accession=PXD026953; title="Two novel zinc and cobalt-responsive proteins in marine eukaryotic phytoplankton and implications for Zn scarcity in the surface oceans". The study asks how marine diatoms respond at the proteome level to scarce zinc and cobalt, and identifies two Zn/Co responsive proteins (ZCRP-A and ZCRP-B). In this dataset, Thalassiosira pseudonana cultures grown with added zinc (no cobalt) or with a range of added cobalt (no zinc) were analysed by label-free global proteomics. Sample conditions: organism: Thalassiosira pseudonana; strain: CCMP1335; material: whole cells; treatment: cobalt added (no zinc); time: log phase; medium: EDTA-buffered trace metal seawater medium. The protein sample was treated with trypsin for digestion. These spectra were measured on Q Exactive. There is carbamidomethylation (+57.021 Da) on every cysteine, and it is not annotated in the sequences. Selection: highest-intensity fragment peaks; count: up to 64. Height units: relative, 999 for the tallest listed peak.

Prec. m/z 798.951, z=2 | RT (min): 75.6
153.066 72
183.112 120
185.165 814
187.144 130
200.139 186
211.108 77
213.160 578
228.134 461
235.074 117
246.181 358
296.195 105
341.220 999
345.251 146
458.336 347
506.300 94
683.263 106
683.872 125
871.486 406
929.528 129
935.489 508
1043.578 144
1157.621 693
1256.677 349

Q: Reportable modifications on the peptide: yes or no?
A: No, nothing to report.

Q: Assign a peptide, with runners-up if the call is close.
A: IVQVNNDENILVVK
Estimated confidence: firm, 99%

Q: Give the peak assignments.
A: 185.17 = a2+, 200.14 = internal VQ-CO, 213.16 = b2+, 228.13 = internal VQ, 246.18 = y2+, 341.22 = b3+, 345.25 = y3+, 458.34 = y4+, 683.87 = y12-H2O++, 929.53 = y8+, 1043.58 = y9+, 1157.62 = y10+, 1256.68 = y11+